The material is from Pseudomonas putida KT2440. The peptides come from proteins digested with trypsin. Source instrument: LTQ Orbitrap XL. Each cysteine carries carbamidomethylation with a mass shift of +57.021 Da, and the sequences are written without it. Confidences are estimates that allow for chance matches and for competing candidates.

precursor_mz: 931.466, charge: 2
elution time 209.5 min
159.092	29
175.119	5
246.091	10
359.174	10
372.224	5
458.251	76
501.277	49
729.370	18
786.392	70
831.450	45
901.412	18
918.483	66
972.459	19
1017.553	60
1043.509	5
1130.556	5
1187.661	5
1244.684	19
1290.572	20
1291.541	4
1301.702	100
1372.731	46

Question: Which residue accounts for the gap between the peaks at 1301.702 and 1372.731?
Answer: The step is 71.029; alanine (A) has residue mass 71.037 and matches it.

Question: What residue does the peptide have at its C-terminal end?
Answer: Arginine (R)

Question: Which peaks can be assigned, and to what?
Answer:
ion	m/z
y1 +R	175.119
y3 +PW	458.251
y6 +PLY	831.450
y7 +S	918.483
y8 +V	1017.553
y10 +GI	1187.661
y11 +G	1244.684
y12 +G	1301.702
y13 +A	1372.731
Imm-W	159.092

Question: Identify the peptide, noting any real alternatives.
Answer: ESSWAGGGIVSPLYPWR - secure

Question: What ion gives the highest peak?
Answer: m/z 1301.702 = y12; the last 12 residues (GGGIVSPLYPWR), charge 1+.

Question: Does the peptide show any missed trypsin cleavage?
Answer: None.

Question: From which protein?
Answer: Glycine oxidase (thiO, Q88Q83), residues 39 to 55.

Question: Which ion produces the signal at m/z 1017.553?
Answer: At m/z 1017.553 the ion is y8, which denotes the last 8 residues (VSPLYPWR), charge 1+.